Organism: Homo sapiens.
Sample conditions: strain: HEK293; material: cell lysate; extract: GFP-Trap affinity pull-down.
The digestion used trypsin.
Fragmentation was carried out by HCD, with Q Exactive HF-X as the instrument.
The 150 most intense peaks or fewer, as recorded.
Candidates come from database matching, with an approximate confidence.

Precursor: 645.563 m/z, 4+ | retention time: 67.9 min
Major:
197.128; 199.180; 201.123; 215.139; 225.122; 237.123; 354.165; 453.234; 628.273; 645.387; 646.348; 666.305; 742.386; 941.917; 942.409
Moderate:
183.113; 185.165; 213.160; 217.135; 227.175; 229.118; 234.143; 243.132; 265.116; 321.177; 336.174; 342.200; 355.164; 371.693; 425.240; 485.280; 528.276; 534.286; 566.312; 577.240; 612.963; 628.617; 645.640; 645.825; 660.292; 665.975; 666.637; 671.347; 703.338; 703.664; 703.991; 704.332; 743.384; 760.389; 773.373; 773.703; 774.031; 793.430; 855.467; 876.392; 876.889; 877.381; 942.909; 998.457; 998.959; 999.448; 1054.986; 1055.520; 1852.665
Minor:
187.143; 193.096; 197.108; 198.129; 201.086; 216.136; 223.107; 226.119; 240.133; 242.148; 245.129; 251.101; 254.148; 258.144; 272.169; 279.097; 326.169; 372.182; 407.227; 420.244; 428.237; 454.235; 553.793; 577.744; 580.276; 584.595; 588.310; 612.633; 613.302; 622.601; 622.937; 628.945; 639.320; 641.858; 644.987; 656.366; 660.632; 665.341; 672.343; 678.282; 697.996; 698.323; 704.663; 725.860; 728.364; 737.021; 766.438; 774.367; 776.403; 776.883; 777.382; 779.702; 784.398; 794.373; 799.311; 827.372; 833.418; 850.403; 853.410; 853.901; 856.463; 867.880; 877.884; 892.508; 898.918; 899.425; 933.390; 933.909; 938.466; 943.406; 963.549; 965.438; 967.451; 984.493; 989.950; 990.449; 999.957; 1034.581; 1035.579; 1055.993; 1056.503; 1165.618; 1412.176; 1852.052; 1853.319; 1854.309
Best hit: ELEVLLM(+15.99)CNKS(-18.01)YCAEIAHNVSSK
Match probability: 0.80
Lower-ranked matches: anything else (0.20)
Precursor neutral mass: 2578.223 Da
Fragment matches: 234.143 y2; 321.177 y3; 420.244 y4; 534.286 y5; 671.347 y6; 336.174 y6^2; 742.386 y7; 371.693 y7^2; 855.467 y8; 428.237 y8^2; 984.493 y9; 528.276 y10^2; 941.917 y17^2; 628.273 y17^3; 998.457 y18^2; 665.975 y18^3; 1054.986 y19^2; 703.664 y19^3; 779.702 y21^3; 613.302 y22^4; 243.132 b2; 372.182 b3; 216.136 y2-H2O; 933.390 y17-NH3^2; 989.950 y18-NH3^2; 225.122 b2-H2O; 354.165 b3-H2O; 453.234 b4-H2O; 566.312 b5-H2O; 215.139 a2; 185.165 int VL-CO; 199.180 int LL-CO; 201.086 int AE; 201.123 int EV-CO; 213.160 int VL; 227.175 int LL; 229.118 int EV; 342.200 int LEV; 454.235 b4-H2O M+1; 666.305 y18^3 M+1; 666.637 y18^3 M+2; 743.384 y7 M+1; 856.463 y8 M+1; 990.449 y18-NH3^2 M+1; 998.959 y18^2 M+1